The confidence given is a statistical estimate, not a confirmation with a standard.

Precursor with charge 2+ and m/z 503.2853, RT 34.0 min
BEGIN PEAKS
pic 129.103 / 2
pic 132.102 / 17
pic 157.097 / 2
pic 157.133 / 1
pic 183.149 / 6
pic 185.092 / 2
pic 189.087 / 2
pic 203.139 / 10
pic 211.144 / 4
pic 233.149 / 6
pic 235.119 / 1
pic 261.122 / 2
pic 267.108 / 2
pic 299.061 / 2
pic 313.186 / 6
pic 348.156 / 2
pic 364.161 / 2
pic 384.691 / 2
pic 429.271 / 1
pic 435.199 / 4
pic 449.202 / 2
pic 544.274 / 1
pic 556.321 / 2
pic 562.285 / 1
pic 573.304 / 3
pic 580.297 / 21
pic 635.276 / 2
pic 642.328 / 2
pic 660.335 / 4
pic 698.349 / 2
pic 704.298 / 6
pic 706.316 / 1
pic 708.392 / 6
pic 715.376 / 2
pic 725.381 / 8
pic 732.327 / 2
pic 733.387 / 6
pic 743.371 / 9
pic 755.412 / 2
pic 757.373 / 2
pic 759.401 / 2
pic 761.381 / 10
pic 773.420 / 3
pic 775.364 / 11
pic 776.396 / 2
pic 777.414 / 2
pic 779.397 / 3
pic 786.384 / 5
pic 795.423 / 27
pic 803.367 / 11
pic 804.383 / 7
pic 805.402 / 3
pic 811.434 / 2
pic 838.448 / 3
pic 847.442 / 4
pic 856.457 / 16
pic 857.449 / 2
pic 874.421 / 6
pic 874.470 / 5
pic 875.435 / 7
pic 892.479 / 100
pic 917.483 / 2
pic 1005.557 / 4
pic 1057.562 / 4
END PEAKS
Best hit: LPSKPYSTL (prob. 99%)
Calculated monoisotopic mass: 1004.5542 Da
Precursor mass error: +1.8 ppm
Intensity explained: 61%
Backbone bonds with an ion: 6 of 8
Residues the ladder does not order: P5-S7
Fragment assignments:
| m/z | ion |
|---|---|
| 892.479 | y8 |
| 795.423 | y7 |
| 580.297 | y5 |
| 132.102 | y1 |
| 856.457 | b8-H2O |
| 708.392 | y6 |
| 233.149 | y2 |
| 183.149 | a2 |
| 313.186 | internal PSK |
| 874.470 | b8 |
| 211.144 | b2 |
| 660.335 | internal PSKPYS |
| 1005.557 | precursor |
| 773.420 | b7 |
| 573.304 | internal PSKPY |
| 777.414 | y7-H2O |
| 157.097 | internal PS-CO |
| 348.156 | internal PYS |
| 755.412 | b7-H2O |
| 189.087 | internal ST |
| 449.202 | internal PYST |
| 261.122 | internal PY |
| 185.092 | internal PS |
| 562.285 | y5-H2O |

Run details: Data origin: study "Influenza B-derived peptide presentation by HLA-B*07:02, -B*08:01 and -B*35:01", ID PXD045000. Biological source: Homo sapiens. Conditions of this sample: strain: C1R.B*07:02; material: B-lymphoblastoid cells; genotype: transfected with HLA-B*07:02; treatment: uninfected; extract: HLA class I peptides immunopurified with W6/32 antibody; fraction: pool 4. Peptides analyzed as is, no protease digest. Which instrument? Q Exactive.